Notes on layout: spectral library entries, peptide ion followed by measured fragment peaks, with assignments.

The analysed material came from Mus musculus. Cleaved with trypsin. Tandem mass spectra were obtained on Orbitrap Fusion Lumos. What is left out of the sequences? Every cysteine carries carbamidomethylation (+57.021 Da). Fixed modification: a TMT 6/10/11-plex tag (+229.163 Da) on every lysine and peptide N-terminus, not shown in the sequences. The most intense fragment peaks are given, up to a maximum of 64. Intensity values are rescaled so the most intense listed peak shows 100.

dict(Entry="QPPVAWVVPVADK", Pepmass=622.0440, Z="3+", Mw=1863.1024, peakList=[(120.081, 33), (132.081, 5), (136.076, 17), (155.082, 5), (159.092, 100, "immonium W"), (169.134, 33, "internal-PV-28"), (173.150, 5), (175.119, 6), (176.160, 5), (183.150, 4), (187.087, 14), (195.113, 7, "internal-PP"), (197.129, 14, "internal-PV"), (230.171, 67, "intact tag"), (248.181, 33), (252.135, 14), (258.124, 7, "internal-AW"), (258.161, 4), (268.166, 5, "internal-PVA"), (274.155, 11), (276.671, 14), (294.182, 5, "internal-PPV"), (312.209, 5), (320.161, 5), (326.206, 4), (343.255, 10), (358.229, 52, "b1"), (365.219, 14, "internal-PPVA"), (371.208, 20), (376.276, 76, "y1"), (379.735, 9, "y5^2"), (387.251, 9), (399.203, 5), (444.303, 4), (454.764, 5), (455.283, 5, "b2"), (473.330, 7), (478.321, 5), (491.303, 17, "y2"), (501.324, 7), (523.304, 9), (551.298, 7, "internal-PPVAW"), (558.382, 7), (562.340, 52, "y3"), (572.360, 7), (650.365, 6, "internal-PPVAWV"), (651.404, 28, "b4"), (661.409, 16, "y4"), (687.388, 18), (694.445, 8, "a5"), (722.441, 93, "b5"), (744.410, 14), (758.461, 64, "y5"), (779.457, 5), (801.431, 5), (812.428, 4), (817.462, 14), (827.447, 12), (845.456, 14), (857.532, 4, "y6"), (878.531, 5), (880.526, 11, "a6"), (908.519, 26, "b6"), (1007.588, 7, "b7")])
Chance of being right: 0.99

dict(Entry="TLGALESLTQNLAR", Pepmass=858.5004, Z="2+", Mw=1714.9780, peakList=[(120.081, 13), (136.076, 20), (158.093, 13, "y1-17"), (159.092, 10), (173.150, 8), (175.119, 44, "y1"), (175.157, 6), (176.160, 8), (186.153, 5), (188.160, 13), (197.129, 7), (200.139, 6), (212.103, 5), (229.168, 4), (230.114, 7), (230.171, 100, "intact tag"), (242.150, 4, "internal-LGA"), (246.156, 5, "y2"), (248.181, 56), (287.193, 10), (303.224, 22, "a1"), (311.172, 5), (312.156, 7), (315.260, 5), (331.219, 39, "b1"), (339.167, 6), (343.255, 6), (353.183, 5), (369.178, 6), (376.277, 28), (395.193, 4), (426.201, 7), (442.257, 5), (444.303, 13, "b2"), (456.342, 5), (457.261, 7), (473.329, 5, "a3"), (501.325, 18, "b3"), (509.236, 6), (529.320, 5), (544.366, 9, "a4"), (572.362, 30, "b4"), (586.340, 8), (654.346, 5), (657.378, 15), (685.446, 19, "b5"), (770.461, 8), (814.488, 17, "b6"), (883.510, 6, "b7-18"), (885.487, 5, "y8-17"), (901.520, 15, "b7"), (902.511, 16, "y8"), (1014.605, 5, "b8"), (1031.549, 6, "y9"), (1216.674, 5), (1272.687, 9, "y12"), (1273.695, 11, "y12 13C"), (1385.769, 5, "y13"), (1386.769, 7, "y13 13C"), (1486.823, 5), (1541.844, 7), (1557.851, 5), (1558.861, 17), (1561.871, 14)])
Chance of being right: 0.99

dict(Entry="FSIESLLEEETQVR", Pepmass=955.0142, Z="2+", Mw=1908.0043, peakList=[(120.081, 14, "immonium F"), (136.076, 7), (136.712, 5), (158.093, 5, "y1-17"), (166.191, 5), (168.121, 5), (175.119, 20, "y1"), (176.160, 8), (178.301, 10), (188.159, 6), (198.446, 5), (199.108, 9), (201.842, 6), (205.870, 5), (218.205, 5), (227.102, 6), (230.163, 9), (230.170, 100, "intact tag"), (234.782, 6), (240.622, 5), (241.082, 7), (244.403, 6), (248.181, 7), (273.837, 5), (315.260, 10), (329.239, 7), (343.255, 10), (349.244, 11, "a1"), (376.276, 28), (377.239, 11, "b1"), (398.168, 6), (411.187, 11), (415.074, 6), (440.548, 6), (462.380, 5), (464.271, 14, "b2"), (471.780, 5), (542.261, 6), (543.335, 9), (577.320, 5), (577.356, 10, "b3"), (632.334, 7, "y5"), (636.364, 6), (703.421, 5), (706.399, 12, "b4"), (724.575, 7), (761.385, 5, "y6"), (793.429, 10, "b5"), (849.419, 29), (858.477, 9), (906.513, 11, "b6"), (948.485, 7), (1157.616, 6), (1203.615, 10, "y10"), (1208.666, 6), (1532.774, 6, "y13")])
Chance of being right: 0.99

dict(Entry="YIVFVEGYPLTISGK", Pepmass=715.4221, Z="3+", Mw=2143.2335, peakList=[(120.081, 27, "immonium F"), (136.076, 95, "immonium Y"), (159.092, 7), (175.119, 8), (178.302, 7), (183.150, 47, "internal-PL-28"), (186.153, 4), (187.144, 12, "internal-LT-28"), (188.160, 7), (192.267, 4), (197.129, 5, "internal-LT-18"), (202.822, 4), (208.093, 4), (211.145, 27, "internal-PL"), (215.140, 6, "internal-LT"), (223.486, 4), (229.119, 8, "internal-VE"), (230.171, 65, "intact tag"), (247.178, 4), (248.181, 24), (268.166, 4), (279.765, 4), (291.707, 4), (294.182, 28, "internal-PLT-18"), (312.192, 17, "internal-PLT"), (323.271, 4), (353.924, 4), (358.851, 4), (362.063, 4), (365.240, 10, "a1"), (376.276, 28, "y1"), (393.235, 31, "b1"), (433.298, 54, "y2"), (450.294, 4), (463.799, 4, "y7-18^2"), (478.323, 4, "a2"), (479.326, 5), (506.319, 51, "b2"), (520.330, 100, "y3"), (531.323, 4), (577.392, 7, "a3"), (598.846, 5), (605.387, 70, "b3"), (620.369, 8), (633.414, 35, "y4"), (660.684, 4), (724.461, 8, "a4"), (734.463, 37, "y5"), (752.456, 88, "b4"), (814.608, 4), (823.526, 4, "a5"), (847.545, 9, "y6"), (851.524, 29, "b5"), (893.795, 4), (944.598, 21, "y7"), (980.566, 20, "b6"), (1015.882, 4), (1037.588, 48, "b7"), (1089.811, 4), (1153.874, 4), (1172.653, 11, "a8"), (1173.659, 11, "a8 13C"), (1200.652, 11, "b8"), (1378.742, 4)])
Chance of being right: 0.99

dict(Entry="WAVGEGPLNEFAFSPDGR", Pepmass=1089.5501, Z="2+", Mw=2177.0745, peakList=[(120.081, 13, "immonium F"), (136.076, 5), (155.082, 4, "internal-GP"), (158.093, 7, "y1-17"), (159.092, 4, "immonium W"), (172.108, 3), (173.150, 8), (175.119, 10, "y1"), (176.160, 5), (185.092, 4, "internal-SP"), (186.153, 5), (188.160, 12), (215.114, 7, "y2-17"), (229.167, 4), (230.171, 100, "intact tag"), (232.141, 58, "y2"), (244.093, 5, "internal-NE"), (248.182, 10), (257.125, 3), (269.125, 6), (282.109, 3, "internal-SPD-18"), (300.120, 4, "internal-SPD"), (306.120, 5), (312.168, 4), (325.188, 5, "internal-PLN"), (351.204, 5), (376.276, 9), (384.188, 5), (388.255, 13, "a1"), (411.045, 3), (416.250, 42, "b1"), (427.194, 10, "y4-17"), (436.220, 3), (444.221, 11, "y4"), (444.266, 7), (454.230, 4, "internal-PLNE"), (459.293, 12, "a2"), (487.288, 42, "b2"), (504.186, 3), (527.381, 3), (531.227, 4), (531.256, 4, "y5"), (538.577, 3), (558.360, 5, "a3"), (586.356, 13, "b3"), (593.009, 3), (641.838, 6), (643.376, 9, "b4"), (678.321, 4, "y6"), (744.428, 7, "a5"), (749.360, 7, "y7"), (772.421, 8, "b5"), (806.388, 6), (829.444, 13, "b6"), (896.427, 12, "y8"), (1117.536, 3), (1282.665, 4, "b10"), (1284.772, 5), (1406.671, 8, "y13"), (1564.705, 4), (1691.804, 4, "y16"), (1748.902, 3), (1762.830, 5, "y17"), (1800.079, 4)])
Chance of being right: 0.99

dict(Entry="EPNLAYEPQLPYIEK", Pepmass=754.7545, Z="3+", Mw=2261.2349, peakList=[(120.081, 11), (136.076, 66, "immonium Y"), (173.150, 4), (176.160, 5), (181.097, 6), (198.124, 14, "internal-PQ-28"), (207.113, 6), (209.092, 10), (212.103, 12, "internal-PN"), (213.160, 4), (226.119, 97, "internal-PQ"), (230.170, 67, "intact tag"), (233.129, 41, "internal-PY-28"), (242.150, 4, "internal-QL"), (248.181, 4), (249.160, 6), (261.124, 31, "internal-PY"), (285.658, 5), (293.114, 9, "internal-YE"), (301.208, 8), (325.188, 8, "internal-PNL"), (331.219, 15, "a1"), (337.151, 12), (339.203, 14, "internal-PQL"), (342.200, 10), (359.213, 56, "b1"), (374.208, 7, "internal-LPY"), (376.276, 57, "y1"), (377.719, 6), (396.225, 7, "internal-PNLA"), (439.763, 7, "y5^2"), (448.276, 6), (456.266, 4, "b2"), (487.308, 6, "y2-18"), (503.251, 3, "internal-PYIE"), (505.297, 6), (505.319, 55, "y2"), (530.811, 7), (542.314, 5, "a3"), (559.291, 5, "internal-PNLAY"), (570.309, 50, "b3"), (618.403, 53, "y3"), (619.321, 8), (655.398, 31, "a4"), (659.372, 18), (683.394, 63, "b4"), (688.331, 4, "internal-PNLAYE"), (726.436, 15), (744.462, 7), (772.456, 8), (781.467, 31, "y4"), (833.416, 7), (878.519, 100, "y5"), (889.498, 12, "a6"), (901.498, 11), (917.493, 41, "b6"), (991.603, 9, "y6"), (1018.541, 14, "a7"), (1046.536, 56, "b7"), (1164.554, 4), (1216.713, 5, "y8"), (1265.602, 3), (1271.645, 5, "b9"), (1362.656, 4)])
Chance of being right: 0.99